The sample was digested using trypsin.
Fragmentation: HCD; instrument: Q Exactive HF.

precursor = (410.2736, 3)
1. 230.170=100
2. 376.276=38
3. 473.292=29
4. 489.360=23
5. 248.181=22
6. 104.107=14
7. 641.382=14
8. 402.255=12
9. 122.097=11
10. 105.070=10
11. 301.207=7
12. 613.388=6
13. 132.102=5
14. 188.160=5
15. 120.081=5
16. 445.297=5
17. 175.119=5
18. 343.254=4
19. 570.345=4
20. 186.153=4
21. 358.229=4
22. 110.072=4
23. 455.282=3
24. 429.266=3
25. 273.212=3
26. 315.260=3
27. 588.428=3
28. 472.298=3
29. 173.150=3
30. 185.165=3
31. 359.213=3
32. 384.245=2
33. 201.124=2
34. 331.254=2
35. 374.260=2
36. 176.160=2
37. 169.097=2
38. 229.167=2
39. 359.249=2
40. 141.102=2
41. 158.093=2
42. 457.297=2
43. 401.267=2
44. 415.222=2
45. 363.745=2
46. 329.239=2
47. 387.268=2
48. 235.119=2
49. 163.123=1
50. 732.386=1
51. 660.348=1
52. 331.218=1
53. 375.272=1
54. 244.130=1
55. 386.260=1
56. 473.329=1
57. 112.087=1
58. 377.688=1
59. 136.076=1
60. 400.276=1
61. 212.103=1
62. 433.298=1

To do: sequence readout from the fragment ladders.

At charge 3+, a precursor m/z of 410.2736 gives a neutral mass of 1227.799 Da.

Reading from the C-terminal end, the y series starts at water plus a proton (19.018):
y1 376.276: +357.258 = K(+229.16)
y2 489.360: +113.084 = L/I
y3 588.428: +99.068 = V
Subtracting the last y ion from MH+: 640.38 = unidentified residues

Reading from the N-terminal end, the b series starts at a proton (1.007):
b1 301.207: +300.200 = A with the terminal +229.16
b2 402.255: +101.048 = T
b3 473.292: +71.037 = A
b4 570.345: +97.053 = P
b5 641.382: +71.037 = A
MH+ less water exceeds the last b ion by 569.41, corresponding to unidentified residues

Matched to (tmt)-ATAPAVLK(tmt), 1227.796 Da calc. The ladders do not distinguish L from I.

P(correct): 99%
Annotated peaks: 376.28 y1; 489.36 y2; 588.43 y3; 301.21 b1; 402.26 b2; 473.29 b3; 570.35 b4; 641.38 b5; 359.25 y1-NH3; 384.25 b2-H2O; 455.28 b3-H2O; 273.21 a1; 374.26 a2; 445.30 a3; 613.39 a5; 230.17 cleaved tag